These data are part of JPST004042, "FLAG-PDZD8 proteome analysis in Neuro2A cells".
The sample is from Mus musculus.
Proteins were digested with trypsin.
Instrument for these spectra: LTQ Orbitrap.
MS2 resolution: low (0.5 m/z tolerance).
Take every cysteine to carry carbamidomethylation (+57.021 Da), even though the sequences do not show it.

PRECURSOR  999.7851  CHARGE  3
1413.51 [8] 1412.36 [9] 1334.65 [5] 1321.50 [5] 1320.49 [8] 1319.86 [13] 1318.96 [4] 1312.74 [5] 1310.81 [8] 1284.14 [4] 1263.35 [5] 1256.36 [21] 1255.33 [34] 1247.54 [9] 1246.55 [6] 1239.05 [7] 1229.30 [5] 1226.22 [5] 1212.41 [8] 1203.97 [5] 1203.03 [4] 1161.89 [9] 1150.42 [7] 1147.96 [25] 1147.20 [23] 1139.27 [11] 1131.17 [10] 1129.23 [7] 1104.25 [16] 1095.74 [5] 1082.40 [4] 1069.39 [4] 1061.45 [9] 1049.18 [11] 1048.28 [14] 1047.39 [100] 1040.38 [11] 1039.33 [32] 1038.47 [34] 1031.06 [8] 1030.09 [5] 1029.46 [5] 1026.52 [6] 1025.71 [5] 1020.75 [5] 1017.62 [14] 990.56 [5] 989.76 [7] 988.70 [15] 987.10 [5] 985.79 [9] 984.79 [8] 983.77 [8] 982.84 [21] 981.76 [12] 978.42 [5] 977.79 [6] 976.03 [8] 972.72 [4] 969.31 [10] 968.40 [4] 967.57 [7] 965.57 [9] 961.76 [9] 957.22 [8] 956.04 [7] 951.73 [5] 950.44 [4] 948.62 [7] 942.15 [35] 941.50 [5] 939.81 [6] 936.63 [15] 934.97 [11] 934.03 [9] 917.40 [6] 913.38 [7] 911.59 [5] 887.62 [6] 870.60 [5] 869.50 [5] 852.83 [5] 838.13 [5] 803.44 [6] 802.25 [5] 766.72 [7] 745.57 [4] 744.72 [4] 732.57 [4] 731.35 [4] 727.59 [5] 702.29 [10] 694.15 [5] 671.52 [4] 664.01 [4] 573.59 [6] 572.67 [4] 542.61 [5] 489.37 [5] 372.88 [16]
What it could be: {"SSGQESESIPEYTAEEEREDNRLWR": "firm, 99%"}
PTMs: none; Backbone bonds with an ion: 7 of 24; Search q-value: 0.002; Source protein: Protein prune homolog 2 (Prune2, Q52KR3); Taxon: Mus musculus; Measured neutral mass: 2996.333 Da; Order taken from the database: S1-Q4, S6-E7, S8-I9, P10-E11, Y12-R18, E19-D20, N21-R25
Fragment ions:
1047.39 y16++
942.15 y23+++ or b24+++
1255.33 y20++
1038.47 y16-NH3++ or y16-H2O++
1147.20 y18++
372.88 y5++
988.70 y7
1319.86 y21++
1061.45 b19-NH3++ or b19-H2O++
934.03 y14++
1412.36 y23++ or b24++
989.76 y7 13C